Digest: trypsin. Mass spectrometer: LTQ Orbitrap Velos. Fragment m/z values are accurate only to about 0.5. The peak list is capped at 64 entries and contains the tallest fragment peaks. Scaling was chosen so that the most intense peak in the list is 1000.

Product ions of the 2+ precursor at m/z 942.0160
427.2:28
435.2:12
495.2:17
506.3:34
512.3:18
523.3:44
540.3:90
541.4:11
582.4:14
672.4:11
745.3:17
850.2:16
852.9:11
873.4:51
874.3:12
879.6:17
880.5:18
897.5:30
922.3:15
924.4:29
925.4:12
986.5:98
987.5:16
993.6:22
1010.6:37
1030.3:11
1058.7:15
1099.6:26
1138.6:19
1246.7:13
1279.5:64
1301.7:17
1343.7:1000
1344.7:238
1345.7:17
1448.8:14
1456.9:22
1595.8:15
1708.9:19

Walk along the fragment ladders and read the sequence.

At charge 2+, a precursor m/z of 942.0160 gives a neutral mass of 1882.017 Da.

Here is the y series, read from the C-terminus and starting from water plus a proton (19.018):
y ion 435.2: +416.2 = an unread stretch
y ion 745.3: +310.1 = a gap, perhaps F + Y, or M(+15.99) + Y
y ion 873.4: +128.1 = K/Q
y ion 986.5: +113.1 = L/I
y ion 1099.6: +113.1 = L/I
y ion 1343.7: +244.1 = a gap, perhaps D + E, or F + P, or L/I + M, or M(+15.99) + P
y ion 1456.9: +113.2 = L/I
Beyond the last y ion, up to the whole peptide (MH+): 426.1 = an unread stretch

b ions: N-terminus first, starting mass one proton (1.007):
b ion 427.2: +426.2 = an unread stretch
b ion 540.3: +113.1 = L/I
b ion 897.5: +357.2 = an unread stretch
b ion 1010.6: +113.1 = L/I
b ion 1138.6: +128.0 = K/Q
b ion 1301.7: +163.1 = Y
b ion 1448.8: +147.1 = F
b ion 1595.8: +147.0 = a mass that would fit F, or M(+15.99)
b ion 1708.9: +113.1 = L/I
Subtract the last b ion from the whole peptide (MH+, less water): 156.1 = R

The steps fix (426.2 Da)L(244.1 Da)LL(K/Q)YF(147.0 Da)LR, where a mass stands for residues that they leave open. Any L could be I.

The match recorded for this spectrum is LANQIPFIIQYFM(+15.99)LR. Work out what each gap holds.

LANQ weighs 426.223, for the gap of 426.2.
PF weighs 244.121, for the gap of 244.1.
M(+15.99) weighs 147.035, for the gap of 147.0.
Peptide mass: 1882.018 Da (calculated).

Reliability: almost certain, 99%
Identified fragments:
427.2 b4
435.2 y3
523.3 b5-NH3
540.3 b5
541.4 b5 M+1
745.3 y5
873.4 y6
874.3 y6 M+1
880.5 b8-NH3
897.5 b8
986.5 y7
987.5 y7 M+1
993.6 b9-NH3
1010.6 b9
1099.6 y8
1138.6 b10
1301.7 b11
1343.7 y10
1344.7 y10 M+1
1448.8 b12
1456.9 y11
1595.8 b13
1708.9 b14